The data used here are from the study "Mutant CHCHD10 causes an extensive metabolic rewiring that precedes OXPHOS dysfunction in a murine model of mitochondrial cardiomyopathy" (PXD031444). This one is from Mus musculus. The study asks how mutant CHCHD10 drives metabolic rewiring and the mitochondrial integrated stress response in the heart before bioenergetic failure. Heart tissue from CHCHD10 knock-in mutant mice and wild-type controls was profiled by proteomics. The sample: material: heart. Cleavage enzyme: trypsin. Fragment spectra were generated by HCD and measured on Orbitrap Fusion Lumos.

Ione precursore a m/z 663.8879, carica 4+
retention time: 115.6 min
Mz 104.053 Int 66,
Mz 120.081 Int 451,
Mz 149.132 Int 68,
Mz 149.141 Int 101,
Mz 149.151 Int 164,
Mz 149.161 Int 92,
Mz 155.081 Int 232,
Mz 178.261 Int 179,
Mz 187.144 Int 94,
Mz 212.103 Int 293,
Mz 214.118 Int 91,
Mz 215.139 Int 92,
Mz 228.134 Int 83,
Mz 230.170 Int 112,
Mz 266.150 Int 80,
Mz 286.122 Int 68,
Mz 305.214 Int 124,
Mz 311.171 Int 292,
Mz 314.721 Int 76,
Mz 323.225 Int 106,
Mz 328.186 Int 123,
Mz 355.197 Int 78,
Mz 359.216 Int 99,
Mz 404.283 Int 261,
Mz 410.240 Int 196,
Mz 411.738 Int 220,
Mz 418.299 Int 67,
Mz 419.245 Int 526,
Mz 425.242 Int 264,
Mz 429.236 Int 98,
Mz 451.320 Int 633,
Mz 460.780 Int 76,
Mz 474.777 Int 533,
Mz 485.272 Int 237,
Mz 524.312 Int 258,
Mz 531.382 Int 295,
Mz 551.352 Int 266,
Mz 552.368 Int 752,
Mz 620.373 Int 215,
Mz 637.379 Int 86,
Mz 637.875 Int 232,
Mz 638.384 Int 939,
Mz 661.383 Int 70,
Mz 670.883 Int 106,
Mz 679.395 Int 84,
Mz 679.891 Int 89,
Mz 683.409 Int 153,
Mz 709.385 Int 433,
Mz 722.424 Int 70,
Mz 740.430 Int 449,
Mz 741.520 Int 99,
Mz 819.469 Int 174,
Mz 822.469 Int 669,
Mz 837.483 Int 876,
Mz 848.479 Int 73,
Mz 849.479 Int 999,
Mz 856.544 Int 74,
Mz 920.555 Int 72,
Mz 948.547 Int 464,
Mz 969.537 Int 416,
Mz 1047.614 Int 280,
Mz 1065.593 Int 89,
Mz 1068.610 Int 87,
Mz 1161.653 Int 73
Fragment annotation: 451.320 [y1 +K[+304.2071]], 552.368 [y2 +T], 683.409 [y3 +M], 740.430 [y4 +G], 837.483 [y5 +P], 419.245 [y5++], 1065.593 [y7 +DL], 404.283 [b1 +[+304.2071]-V], 551.352 [b2 +F], 638.384 [b3 +S], 849.479 [b5 +PN], 948.547 [b6 +V], 1047.614 [b7 +V], 1161.653 [b8 +N], 722.424 [y4-H2O], 819.469 [y5-H2O], 410.240 [y5-H2O++], 620.373 [b3-H2O], 920.555 [a6], 155.081 [PG internal], 187.144 [LT-CO internal], 212.103 [PN internal], 214.118 [NV internal], 215.139 [LT internal], 228.134 [NL internal], 286.122 [PGM internal], 311.171 [PNV internal], 328.186 [LVD internal], 425.242 [VDLP internal], 429.236 [TLVD internal], 104.053 [M immonium], 120.081 [F immonium], 305.214 [intact tag]
Candidate: [+304.2071]-VFSPNVVNLTLVDLPGMTK[+304.2071]
Reliability: secure, 99%
Formula: C109[13C]14H204N24[15N]4O33S
Matched intensity: 65%
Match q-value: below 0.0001
Measured neutral mass: 2651.522 Da
Stretches of unproven order: P4-N5, L9-V12, D13-L14